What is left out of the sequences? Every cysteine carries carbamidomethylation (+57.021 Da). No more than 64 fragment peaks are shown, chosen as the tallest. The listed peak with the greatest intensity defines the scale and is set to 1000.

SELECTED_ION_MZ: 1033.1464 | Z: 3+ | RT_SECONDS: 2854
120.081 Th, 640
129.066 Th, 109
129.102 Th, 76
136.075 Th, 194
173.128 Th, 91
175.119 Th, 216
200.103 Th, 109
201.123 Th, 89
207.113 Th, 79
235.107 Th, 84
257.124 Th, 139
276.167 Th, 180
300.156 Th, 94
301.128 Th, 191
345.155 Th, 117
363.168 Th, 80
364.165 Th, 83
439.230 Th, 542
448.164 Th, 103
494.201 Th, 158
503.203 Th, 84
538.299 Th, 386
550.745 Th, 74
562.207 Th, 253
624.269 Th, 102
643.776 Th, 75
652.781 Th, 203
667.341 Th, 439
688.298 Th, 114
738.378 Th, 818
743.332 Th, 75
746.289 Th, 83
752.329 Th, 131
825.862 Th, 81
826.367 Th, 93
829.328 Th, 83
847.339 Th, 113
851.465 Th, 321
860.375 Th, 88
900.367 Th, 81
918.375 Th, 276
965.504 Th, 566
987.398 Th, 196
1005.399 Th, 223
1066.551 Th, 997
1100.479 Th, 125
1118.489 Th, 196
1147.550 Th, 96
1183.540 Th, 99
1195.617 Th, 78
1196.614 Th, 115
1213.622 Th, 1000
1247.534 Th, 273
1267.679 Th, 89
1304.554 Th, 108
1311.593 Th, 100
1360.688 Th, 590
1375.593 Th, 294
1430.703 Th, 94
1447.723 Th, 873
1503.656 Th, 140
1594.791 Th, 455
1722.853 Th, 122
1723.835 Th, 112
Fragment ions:
175.119	y1+
276.167	y2+
439.230	y3+
538.299	y4+
667.341	y5+
738.378	y6+
851.465	y7+
965.504	y8+
1066.551	y9+
1213.622	y10+
1360.688	y11+
1447.723	y12+
1594.791	y13+
1722.853	y14+
301.128	b2+
448.164	b3+
562.207	b4+
746.289	b6+
847.339	b7+
918.375	b8+
1005.399	b9+
503.203	b9++
1118.489	b10+
1247.534	b11+
624.269	b11++
1304.554	b12+
652.781	b12++
1375.593	b13+
688.298	b13++
1503.656	b14+
752.329	b14++
825.862	b15++
1195.617	y10-H2O+
1430.703	y12-NH3+
829.328	b7-H2O+
900.367	b8-H2O+
987.398	b9-H2O+
494.201	b9-H2O++
1100.479	b10-H2O+
550.745	b10-H2O++
1183.540	b11-CH4SO+
643.776	b12-H2O++
1311.593	b13-CH4SO+
743.332	b14-H2O++
860.375	b16-H2O++
129.066	int GA
173.128	int SL-CO
200.103	int AQ
201.123	int SL
207.113	int FS-CO
235.107	int FS
257.124	int GAQ
300.156	int LEG
345.155	int QFS-H2O
363.168	int QFS
120.081	immonium F
136.075	immonium Y
826.367	b15++ M+1
1196.614	y10-H2O+ M+1
Match: YHM[+15.9949]NPSTASLEGAQFSFFTNLAEVYTR, near certain, 99%
Mods: oxidation on M3 | Formula: C139H201N35O44S | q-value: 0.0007 | Measured neutral mass: 3096.417 Da | Order not shown by the fragments: Y1-H2, P5-S6

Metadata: Enzymatic digestion was performed using trypsin. Measured on Q Exactive HF (HCD).